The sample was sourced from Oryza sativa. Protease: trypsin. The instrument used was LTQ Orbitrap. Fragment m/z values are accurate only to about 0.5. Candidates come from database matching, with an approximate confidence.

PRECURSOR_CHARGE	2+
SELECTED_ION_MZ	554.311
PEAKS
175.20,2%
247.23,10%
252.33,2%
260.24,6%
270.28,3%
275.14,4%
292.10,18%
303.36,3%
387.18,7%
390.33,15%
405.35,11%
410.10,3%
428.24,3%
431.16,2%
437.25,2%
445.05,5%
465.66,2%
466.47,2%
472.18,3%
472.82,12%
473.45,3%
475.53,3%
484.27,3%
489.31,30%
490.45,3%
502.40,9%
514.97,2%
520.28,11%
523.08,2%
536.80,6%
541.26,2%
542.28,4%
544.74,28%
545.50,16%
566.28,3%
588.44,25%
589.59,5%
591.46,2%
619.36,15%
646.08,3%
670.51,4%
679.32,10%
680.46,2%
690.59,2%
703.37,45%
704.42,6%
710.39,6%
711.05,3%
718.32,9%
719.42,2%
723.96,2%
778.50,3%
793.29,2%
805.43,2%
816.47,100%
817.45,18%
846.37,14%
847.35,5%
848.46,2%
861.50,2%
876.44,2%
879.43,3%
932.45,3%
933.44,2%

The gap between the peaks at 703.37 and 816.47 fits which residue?
Difference 113.10, in line with leucine or isoleucine (L/I) (residue mass 113.08).

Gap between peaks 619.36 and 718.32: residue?
The residue matching the gap of 98.96 is valine (V), residue mass 99.07.

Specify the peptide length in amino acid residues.
It has 10 residues.

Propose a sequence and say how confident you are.
YKLDVVSAGR, 99%

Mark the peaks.
y1 at 175.20 | y4 at 390.33 | y5 at 489.31 | y6 at 588.44 | y7 at 703.37 | y8 at 816.47 | y9++ at 472.82 | b2 at 292.10 | b3 at 405.35 | b4 at 520.28 | b5 at 619.36 | b6 at 718.32 | b7 at 805.43 | b8 at 876.44 | b2-NH3 at 275.14 | b3-H2O at 387.18 | b4-H2O at 502.40 | y5 isotope at 490.45 | y6 isotope at 589.59 | y7 isotope at 704.42 | b6 isotope at 719.42 | y8 isotope at 817.45

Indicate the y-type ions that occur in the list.
y1, y4, y5, y6, y7, y8 and y9.

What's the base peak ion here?
m/z 816.47 is labelled y8, which refers to the last 8 residues (LDVVSAGR), charge 1+.